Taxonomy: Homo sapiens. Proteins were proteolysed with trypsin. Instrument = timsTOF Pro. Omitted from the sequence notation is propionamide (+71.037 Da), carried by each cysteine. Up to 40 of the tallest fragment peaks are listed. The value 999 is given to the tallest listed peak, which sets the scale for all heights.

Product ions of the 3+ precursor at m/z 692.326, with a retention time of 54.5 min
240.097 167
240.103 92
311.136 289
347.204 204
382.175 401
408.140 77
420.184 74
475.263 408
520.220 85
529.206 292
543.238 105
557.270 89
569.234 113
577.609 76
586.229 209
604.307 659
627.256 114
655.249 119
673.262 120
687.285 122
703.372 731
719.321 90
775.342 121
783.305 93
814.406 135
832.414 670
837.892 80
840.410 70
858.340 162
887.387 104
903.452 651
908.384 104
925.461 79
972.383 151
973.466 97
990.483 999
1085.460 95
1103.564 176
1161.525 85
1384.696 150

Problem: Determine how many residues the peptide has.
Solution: It contains 20 residues.

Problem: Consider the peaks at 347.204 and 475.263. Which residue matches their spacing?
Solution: The gap amounts to 128.059; the matching residue is glutamine (Q) at residue mass 128.059.

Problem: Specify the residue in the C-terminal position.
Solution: The residue is arginine (R).

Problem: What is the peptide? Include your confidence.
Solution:
1. [Gln->pyro-Glu]-QQAAM[Oxidation]GSQGNLSAEVEQATR, probability 99%

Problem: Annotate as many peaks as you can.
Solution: 990.483 [y9], 703.372 [y6], 832.414 [y7], 604.307 [y5], 903.452 [y8], 475.263 [y4], 382.175 [b4], 529.206 [b5], 311.136 [b3], 586.229 [b6], 347.204 [y3], 1103.564 [y10], 240.097 [b2], 858.340 [b9], 972.383 [b10], 814.406 [y7-H2O], 673.262 [b7], 655.249 [b7-H2O], 908.384 [b10-CH4SO], 973.466 [y9-NH3], 1085.460 [b11], 783.305 [b8-H2O]

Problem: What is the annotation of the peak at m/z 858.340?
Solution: The peak at m/z 858.340 comes from b9, that is, the first 9 residues (QQAAMGSQG), charge 1+.

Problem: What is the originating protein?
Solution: V-type proton ATPase subunit G 2 (ATP6V1G2, O95670), residues 59 to 78.

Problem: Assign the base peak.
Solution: Assignment for m/z 990.483: y9, i.e. the last 9 residues (SAEVEQATR), charge 1+.